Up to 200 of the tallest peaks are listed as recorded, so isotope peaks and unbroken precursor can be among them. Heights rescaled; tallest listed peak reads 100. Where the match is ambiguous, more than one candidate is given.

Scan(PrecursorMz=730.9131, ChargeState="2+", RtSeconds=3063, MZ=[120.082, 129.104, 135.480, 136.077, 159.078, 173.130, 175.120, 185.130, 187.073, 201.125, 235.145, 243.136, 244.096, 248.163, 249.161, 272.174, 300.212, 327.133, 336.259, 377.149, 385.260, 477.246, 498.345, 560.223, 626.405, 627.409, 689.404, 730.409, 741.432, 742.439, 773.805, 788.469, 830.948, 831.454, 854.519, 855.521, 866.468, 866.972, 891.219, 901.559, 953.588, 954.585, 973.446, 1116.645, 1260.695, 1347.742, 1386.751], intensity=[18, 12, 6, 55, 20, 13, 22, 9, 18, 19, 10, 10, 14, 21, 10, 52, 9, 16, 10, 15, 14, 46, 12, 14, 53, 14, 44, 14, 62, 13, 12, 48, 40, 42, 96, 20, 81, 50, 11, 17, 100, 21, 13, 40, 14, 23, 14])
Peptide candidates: {"ISGSYVLDQILPR": "almost certain"}
Molecular formula: C66H109N17O20 | Calculated monoisotopic mass: 1459.8035 Da | Protein match: Kallistatin (SERPINA4, P29622) | Residues the ladder does not order: G3-S4
Interpreted peaks: y1 (175.120); y2 (272.174); y3 (385.260); y4 (498.345); y5 (626.405); y6 (741.432); y7 (854.519); y8 (953.588); y9 (1116.645); y12 (1347.742); b2 (201.125); a2 (173.130); int DQ (244.096); Y immonium (136.077); y5 M+1 (627.409); y6 M+1 (742.439); y7 M+1 (855.521); y8 M+1 (954.585)

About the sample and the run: The sample was taken from Homo sapiens. Fragmentation mode: HCD.